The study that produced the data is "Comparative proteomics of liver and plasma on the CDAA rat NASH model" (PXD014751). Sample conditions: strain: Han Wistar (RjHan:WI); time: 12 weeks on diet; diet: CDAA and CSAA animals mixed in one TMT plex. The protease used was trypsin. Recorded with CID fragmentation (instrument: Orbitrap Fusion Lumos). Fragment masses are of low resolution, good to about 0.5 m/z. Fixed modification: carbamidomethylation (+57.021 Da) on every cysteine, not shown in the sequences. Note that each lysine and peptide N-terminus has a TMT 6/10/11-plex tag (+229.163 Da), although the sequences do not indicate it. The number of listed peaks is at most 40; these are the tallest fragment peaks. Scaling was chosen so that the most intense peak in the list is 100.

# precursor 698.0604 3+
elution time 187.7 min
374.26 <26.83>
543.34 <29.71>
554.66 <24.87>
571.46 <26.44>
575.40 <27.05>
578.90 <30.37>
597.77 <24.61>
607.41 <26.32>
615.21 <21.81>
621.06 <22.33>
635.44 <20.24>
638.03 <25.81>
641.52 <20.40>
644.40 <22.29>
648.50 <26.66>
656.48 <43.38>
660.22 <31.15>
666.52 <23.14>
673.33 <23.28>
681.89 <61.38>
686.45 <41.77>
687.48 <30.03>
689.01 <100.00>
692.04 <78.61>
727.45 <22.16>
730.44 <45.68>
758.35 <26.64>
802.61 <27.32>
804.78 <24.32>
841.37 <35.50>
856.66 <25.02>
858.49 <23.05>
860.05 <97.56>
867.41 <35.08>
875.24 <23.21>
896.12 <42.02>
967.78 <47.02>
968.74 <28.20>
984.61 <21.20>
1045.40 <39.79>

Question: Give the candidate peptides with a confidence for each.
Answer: LTVIAEQIQHLQDQAR (very strong)

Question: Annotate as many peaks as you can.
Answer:
- 860.05: b13²⁺
- 692.04: precursor-H2O³⁺
- 681.89: b10²⁺
- 730.44: y6
- 656.48: b4
- 867.41: y7
- 543.34: b3
- 802.61: b12²⁺
- 374.26: y3
- 856.66: b6
- 727.45: b5
- 984.61: b7